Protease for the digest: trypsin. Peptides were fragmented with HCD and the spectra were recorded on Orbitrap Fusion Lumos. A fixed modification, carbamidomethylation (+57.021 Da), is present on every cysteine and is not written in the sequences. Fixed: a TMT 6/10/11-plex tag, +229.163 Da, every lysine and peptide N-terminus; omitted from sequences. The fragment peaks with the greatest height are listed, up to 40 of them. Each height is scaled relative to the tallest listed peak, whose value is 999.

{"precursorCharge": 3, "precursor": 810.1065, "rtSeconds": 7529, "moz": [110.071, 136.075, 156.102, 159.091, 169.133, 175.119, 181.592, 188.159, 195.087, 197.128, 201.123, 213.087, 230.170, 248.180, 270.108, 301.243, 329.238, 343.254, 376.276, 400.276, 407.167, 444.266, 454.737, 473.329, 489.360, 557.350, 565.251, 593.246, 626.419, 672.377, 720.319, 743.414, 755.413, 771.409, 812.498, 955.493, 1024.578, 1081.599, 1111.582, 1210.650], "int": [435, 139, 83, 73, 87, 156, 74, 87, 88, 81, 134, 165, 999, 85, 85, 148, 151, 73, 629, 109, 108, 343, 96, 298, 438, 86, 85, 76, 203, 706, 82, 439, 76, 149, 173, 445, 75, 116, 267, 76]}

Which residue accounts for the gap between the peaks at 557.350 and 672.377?
A difference of 115.027 is observed; it matches aspartate (D), residue mass 115.027.

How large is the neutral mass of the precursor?
2427.298 Da; that is (m/z − 1.00728) times 3.

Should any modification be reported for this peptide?
No modifications to list.

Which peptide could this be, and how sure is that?
VDIDAPDVGVHGPDWHLK
Match confidence: 99%

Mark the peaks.
y_1 +K = 376.276 | y_2 +L = 489.360 | y_3 +H = 626.419 | y_4 +W = 812.498 | y_6 +PD = 1024.578 | y_7 +G = 1081.599 | b_1 +V = 329.238 | b_2 +D = 444.266 | b_3 +I = 557.350 | b_4 +D = 672.377 | b_5 +A = 743.414 | b_7 +PD = 955.493 | b_9 +VG = 1111.582 | b_10 +V = 1210.650 | a_1 = 301.243 | internal HG = 195.087 | internal PD = 213.087 | internal GPD = 270.108 | internal HGPD = 407.167 | imm(H) = 110.071 | imm(W) = 159.091 | intact tag = 230.170

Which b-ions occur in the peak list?
b1, b2, b3, b4, b5, b7, b9 and b10.

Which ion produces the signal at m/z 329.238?
m/z 329.238 is assigned as b_1, that is, the first residue (V), charge 1+.